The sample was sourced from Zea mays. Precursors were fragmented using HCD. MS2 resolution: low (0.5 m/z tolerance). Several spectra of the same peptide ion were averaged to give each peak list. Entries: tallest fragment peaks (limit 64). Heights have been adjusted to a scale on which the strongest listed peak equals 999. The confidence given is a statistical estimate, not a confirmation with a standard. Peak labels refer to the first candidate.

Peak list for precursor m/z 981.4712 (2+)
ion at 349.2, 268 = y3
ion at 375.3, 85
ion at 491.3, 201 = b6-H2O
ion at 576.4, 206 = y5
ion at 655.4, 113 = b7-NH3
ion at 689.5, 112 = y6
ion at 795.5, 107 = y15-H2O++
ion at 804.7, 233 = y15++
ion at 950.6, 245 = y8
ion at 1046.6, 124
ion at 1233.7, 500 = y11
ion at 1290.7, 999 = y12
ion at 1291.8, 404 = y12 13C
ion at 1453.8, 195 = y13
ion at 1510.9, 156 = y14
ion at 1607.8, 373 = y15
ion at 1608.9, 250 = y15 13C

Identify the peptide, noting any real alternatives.
EAGPPGYGPGENFLQVSSR
Confidence in the match: almost certain
Other possibilities: none found